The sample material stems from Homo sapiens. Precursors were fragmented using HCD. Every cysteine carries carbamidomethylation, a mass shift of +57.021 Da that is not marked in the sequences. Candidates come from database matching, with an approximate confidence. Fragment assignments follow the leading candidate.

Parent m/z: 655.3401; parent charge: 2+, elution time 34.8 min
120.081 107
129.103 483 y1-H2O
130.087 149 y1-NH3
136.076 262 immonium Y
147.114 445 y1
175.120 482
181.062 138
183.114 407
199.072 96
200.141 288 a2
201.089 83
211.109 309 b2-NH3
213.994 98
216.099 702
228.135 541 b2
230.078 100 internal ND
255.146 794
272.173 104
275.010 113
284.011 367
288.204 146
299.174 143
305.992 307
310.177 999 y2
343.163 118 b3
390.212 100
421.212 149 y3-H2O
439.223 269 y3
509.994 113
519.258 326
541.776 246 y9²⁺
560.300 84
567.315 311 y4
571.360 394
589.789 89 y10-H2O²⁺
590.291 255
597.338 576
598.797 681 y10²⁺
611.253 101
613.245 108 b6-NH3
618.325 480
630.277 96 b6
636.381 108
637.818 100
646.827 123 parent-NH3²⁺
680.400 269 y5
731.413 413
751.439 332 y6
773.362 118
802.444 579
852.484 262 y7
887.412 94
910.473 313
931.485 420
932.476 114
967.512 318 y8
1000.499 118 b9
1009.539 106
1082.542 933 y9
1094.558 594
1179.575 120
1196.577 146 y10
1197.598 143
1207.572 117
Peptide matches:
#1 LNDDTALKEYK: 0.99
Modified residues: none | Formula: C57H92N14O21 | Monoisotopic mass: 1308.6561 Da | Explained intensity: 45% | Protein: UV excision repair protein RAD23 homolog B (RAD23B, P54727) | Species: Homo sapiens | Precursor neutral mass: 1308.666 Da